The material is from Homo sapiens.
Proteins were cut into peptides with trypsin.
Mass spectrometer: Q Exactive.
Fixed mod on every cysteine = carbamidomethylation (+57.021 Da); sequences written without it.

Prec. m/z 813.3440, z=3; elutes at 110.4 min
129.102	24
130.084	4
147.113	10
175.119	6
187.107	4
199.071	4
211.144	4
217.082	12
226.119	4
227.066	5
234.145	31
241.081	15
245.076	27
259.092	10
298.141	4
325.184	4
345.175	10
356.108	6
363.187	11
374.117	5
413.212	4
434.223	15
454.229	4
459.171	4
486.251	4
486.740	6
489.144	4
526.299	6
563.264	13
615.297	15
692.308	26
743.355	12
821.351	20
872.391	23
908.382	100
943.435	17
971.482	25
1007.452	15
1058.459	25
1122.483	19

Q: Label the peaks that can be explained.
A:
- 147.113: y1
- 234.145: y2
- 363.187: y3
- 434.223: y4
- 563.264: y5
- 692.308: y6
- 821.351: y7
- 908.382: y8
- 1007.452: y9
- 1122.483: y10
- 486.251: b4
- 615.297: b5
- 743.355: b6
- 872.391: b7
- 943.435: b8
- 1058.459: b9
- 129.102: y1-H2O
- 130.084: y1-NH3
- 345.175: y3-H2O
- 211.144: b2-NH3
- 187.107: int VS
- 199.071: int SE-H2O
- 217.082: int SE
- 227.066: int DE-H2O
- 241.081: int EE-H2O
- 245.076: int DE
- 259.092: int EE
- 356.108: int DEE-H2O
- 374.117: int DEE
- 459.171: int EEEA
- 489.144: int DEED

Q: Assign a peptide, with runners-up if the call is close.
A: KVEEEQEADEEDVSEEEAESK, probability 99%

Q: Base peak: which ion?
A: m/z 908.382 is y8: the last 8 residues (SEEEAESK), charge 1+.

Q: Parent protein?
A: Thioredoxin-related transmembrane protein 1 (TMX1, Q9H3N1), residues 234 to 254.